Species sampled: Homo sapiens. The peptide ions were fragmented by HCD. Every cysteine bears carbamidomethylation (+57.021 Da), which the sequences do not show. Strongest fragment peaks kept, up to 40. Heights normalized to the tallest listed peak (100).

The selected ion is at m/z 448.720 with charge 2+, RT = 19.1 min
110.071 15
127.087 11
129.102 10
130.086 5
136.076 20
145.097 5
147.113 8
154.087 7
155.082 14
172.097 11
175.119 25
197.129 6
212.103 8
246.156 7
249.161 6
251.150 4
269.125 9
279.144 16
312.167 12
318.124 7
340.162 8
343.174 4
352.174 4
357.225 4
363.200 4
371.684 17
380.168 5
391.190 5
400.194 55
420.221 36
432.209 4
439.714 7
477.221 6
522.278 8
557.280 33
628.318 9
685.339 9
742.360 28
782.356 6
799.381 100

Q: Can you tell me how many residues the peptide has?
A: 10 residues.

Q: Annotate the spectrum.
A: 175.119 y1 | 363.200 y3 | 420.221 y4 | 557.280 y5 | 279.144 y5++ | 628.318 y6 | 685.339 y7 | 343.174 y7++ | 742.360 y8 | 371.684 y8++ | 799.381 y9 | 400.194 y9++ | 155.082 b2 | 212.103 b3 | 269.125 b4 | 340.162 b5 | 477.221 b6 | 782.356 y9-NH3 | 391.190 y9-H2O++ | 127.087 a2 | 312.167 a5 | 439.714 parent-H2O++ | 110.071 immonium H

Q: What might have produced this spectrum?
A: PGGGAHGSTR, probability 99%

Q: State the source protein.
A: Potassium voltage-gated channel subfamily B member 1 (KCNB1, Q14721), residues 845 to 854.

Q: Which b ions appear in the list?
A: b2, b3, b4, b5 and b6.